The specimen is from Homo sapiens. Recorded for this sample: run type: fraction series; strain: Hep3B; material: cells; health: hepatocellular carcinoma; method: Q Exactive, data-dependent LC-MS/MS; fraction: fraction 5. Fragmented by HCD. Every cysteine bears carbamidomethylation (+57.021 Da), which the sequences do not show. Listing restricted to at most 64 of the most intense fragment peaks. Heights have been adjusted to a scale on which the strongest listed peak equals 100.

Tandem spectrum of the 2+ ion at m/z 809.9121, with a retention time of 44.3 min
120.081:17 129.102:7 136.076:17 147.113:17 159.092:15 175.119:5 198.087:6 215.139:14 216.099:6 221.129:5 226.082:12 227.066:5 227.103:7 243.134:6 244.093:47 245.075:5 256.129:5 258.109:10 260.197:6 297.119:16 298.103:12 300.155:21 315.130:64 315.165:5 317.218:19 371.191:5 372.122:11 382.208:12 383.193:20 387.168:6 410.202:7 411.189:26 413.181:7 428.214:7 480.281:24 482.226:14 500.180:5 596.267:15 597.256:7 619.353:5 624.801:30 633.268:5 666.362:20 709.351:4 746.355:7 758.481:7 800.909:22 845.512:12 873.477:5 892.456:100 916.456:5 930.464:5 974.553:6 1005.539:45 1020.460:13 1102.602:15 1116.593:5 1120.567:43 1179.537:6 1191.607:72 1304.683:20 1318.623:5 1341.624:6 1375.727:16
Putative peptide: QDALADLPEWYGIK
ID confidence: secure
Chemical formula: C75H111N17O23; Calculated mass: 1617.8039 Da; Share of listed intensity explained: 74%; Cleavages seen: 11 of 13; Source protein: Leucine--tRNA ligase, mitochondrial (LARS2, Q15031); Location: 253-266; Species: Homo sapiens; Residues whose order the peaks leave open: Q1-D2, P8-E9
Peak identities:
ion	m/z
y1-18	129.102
immonium Y	136.076
y1	147.113
immonium W	159.092
a2	216.099
b2-18	226.082
b2-17	227.066
internal-PE	227.103
b2	244.093
y2	260.197
b3-18	297.119
b3-17	298.103
internal-DAL	300.155
b3	315.130
y3	317.218
internal-DALA	371.191
b4-18	410.202
b4-17	411.189
internal-PEW	413.181
b4	428.214
y4	480.281
b5-17	482.226
b6-18	596.267
b6-17	597.256
internal-PEWYG	633.268
y5	666.362
b7-18	709.351
internal-PEWYGI	746.355
parent-18^2+	800.909
y7	892.456
y8	1005.539
y9	1120.567
y10	1191.607
y11	1304.683
y12	1375.727